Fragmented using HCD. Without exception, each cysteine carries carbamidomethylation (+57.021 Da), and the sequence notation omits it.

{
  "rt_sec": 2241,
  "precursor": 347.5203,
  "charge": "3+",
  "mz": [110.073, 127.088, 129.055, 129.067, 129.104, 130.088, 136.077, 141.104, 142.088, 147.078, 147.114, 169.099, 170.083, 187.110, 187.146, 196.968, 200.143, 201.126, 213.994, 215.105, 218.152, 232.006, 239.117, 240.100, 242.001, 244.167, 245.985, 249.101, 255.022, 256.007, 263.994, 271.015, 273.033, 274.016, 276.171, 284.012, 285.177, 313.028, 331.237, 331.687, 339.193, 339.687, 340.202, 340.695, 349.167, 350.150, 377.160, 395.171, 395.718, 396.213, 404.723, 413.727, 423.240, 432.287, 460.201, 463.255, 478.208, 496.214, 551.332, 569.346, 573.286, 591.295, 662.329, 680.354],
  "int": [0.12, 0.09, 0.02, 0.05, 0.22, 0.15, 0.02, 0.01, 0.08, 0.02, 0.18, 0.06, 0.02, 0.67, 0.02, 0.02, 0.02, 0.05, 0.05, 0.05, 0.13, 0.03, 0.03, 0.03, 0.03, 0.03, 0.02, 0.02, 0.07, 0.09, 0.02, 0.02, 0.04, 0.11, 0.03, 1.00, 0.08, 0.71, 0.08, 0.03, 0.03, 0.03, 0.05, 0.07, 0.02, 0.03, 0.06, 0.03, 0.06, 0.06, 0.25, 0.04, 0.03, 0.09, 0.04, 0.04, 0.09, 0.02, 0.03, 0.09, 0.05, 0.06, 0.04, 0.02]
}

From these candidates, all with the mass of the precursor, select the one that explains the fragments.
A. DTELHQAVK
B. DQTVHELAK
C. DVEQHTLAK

C. In terms of matched b and y ions, the counts are 2 for A, 4 for B and 8 for C.

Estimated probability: 99%
What each peak is: 187.110 a2 | 404.723 y7-H2O++ | 129.104 y1-H2O | 147.114 y1 | 130.088 y1-NH3 | 218.152 y2 | 110.073 H immonium | 569.346 y5 | 432.287 y4 | 285.177 y5++ | 331.237 y3 | 340.695 y6-NH3++ | 377.160 int(EQH-H2O) | 215.105 b2 | 340.202 y6-H2O++ | 201.126 y2-NH3 | 413.727 y7++ | 551.332 y5-H2O | 423.240 int(HTLA) | 395.171 int(EQH) | 276.171 y5-H2O++ | 200.143 y2-H2O